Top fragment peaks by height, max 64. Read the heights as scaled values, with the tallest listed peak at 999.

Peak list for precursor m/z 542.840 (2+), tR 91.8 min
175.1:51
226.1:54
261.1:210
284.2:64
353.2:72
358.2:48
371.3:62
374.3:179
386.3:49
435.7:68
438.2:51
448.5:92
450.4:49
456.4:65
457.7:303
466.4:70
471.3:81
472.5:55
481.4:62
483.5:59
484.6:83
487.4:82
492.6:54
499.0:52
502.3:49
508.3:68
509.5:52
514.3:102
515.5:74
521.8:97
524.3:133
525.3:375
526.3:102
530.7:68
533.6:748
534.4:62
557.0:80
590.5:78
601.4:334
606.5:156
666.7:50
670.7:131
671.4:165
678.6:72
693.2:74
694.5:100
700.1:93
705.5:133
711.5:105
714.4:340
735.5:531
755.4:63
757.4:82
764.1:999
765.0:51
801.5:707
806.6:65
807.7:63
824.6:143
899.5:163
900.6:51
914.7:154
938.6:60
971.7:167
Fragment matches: 261.1 [y2] | 374.3 [y3] | 487.4 [y4] | 601.4 [y5] | 714.4 [y6] | 801.5 [y7] | 914.7 [y8] | 457.7 [y8^2+] | 971.7 [y9] | 284.2 [b3] | 371.3 [b4] | 711.5 [b7] | 824.6 [b8] | 938.6 [b9] | 353.2 [b4-H2O] | 466.4 [b5-H2O] | 694.5 [b7-NH3] | 806.6 [b8-H2O] | 456.4 [a5] | 533.6 [precursor-H2O^2+]
Suggested sequence: LGLSLNIINK
How sure: 99%
Chemical formula: C49H89N13O14 | Calculated monoisotopic mass: 1083.6652 Da | Cleavages seen: 9 of 9 | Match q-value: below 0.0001 | Protein: Endonuclease MutS2 (mutS2, A6QG46) | Residues: 499-508 | Species: Staphylococcus aureus | Measured neutral mass: 1083.665 Da

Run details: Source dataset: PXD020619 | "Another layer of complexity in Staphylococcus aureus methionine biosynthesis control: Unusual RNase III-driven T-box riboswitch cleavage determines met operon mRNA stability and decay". The biological source of the sample is Staphylococcus aureus subsp. aureus str. Newman. Sample details: strain: Newman; material: cells; medium: chemically defined medium without methionine; treatment: methionine addition after methionine deprivation; dose: 10 mM methionine; time: 240 min after methionine addition; method: Orbitrap Elite, label-free. Proteins were subjected to digestion with trypsin. Tandem mass spectra were obtained by CID. The fragment scans are low resolution (about ±0.5 m/z).